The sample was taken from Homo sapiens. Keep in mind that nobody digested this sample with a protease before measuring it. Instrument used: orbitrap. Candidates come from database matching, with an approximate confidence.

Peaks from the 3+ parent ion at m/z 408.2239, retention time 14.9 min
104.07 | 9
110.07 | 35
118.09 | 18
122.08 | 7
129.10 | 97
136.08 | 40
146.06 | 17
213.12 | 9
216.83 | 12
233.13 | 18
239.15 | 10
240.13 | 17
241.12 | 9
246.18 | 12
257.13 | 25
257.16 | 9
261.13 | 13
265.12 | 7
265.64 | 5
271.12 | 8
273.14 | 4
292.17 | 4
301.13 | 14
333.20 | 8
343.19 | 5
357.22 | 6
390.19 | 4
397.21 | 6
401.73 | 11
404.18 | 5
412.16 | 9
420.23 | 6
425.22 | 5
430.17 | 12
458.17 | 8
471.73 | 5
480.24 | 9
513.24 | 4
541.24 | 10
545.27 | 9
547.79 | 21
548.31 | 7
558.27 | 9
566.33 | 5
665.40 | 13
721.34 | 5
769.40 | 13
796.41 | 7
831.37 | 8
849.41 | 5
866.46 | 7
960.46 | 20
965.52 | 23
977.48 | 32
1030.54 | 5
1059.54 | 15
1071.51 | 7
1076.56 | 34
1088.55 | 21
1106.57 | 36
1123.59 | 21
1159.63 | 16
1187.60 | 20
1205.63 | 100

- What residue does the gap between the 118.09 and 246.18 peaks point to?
  Delta = 128.09; match: lysine (K) (residue mass 128.09).

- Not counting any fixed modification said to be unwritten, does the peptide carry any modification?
  The answer is no.

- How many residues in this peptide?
  9 residues.

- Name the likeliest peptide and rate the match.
  KEYHYKQKV [high]

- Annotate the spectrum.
  - imm H, 110.07
- y(1), 118.09
- imm Y, 136.08
- b(2)-18, 240.13
- b(2)-17, 241.12
- y(2), 246.18
- b(4)-17^2+, 271.12
- y(5)^2+, 333.20
- y(3)-17, 357.22
- y(6)^2+, 401.73
- b(3)-17, 404.18
- internal-EYH-18, 412.16
- internal-YKQ, 420.23
- b(6)^2+, 425.22
- internal-EYH, 430.17
- b(7)-18^2+, 480.24
- b(4)-17, 541.24
- y(8)^2+, 547.79
- b(4), 558.27
- y(5), 665.40
- b(5), 721.34
- b(6), 849.41
- b(7)-17, 960.46
- y(7), 965.52
- b(7), 977.48
- y(8)-18, 1076.56
- b(8)-17, 1088.55

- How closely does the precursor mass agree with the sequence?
  The theoretical value, m/z 408.2241, yields a relative error of -0.6 ppm.

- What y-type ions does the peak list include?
  y1, y2, y5, y6, y7 and y8.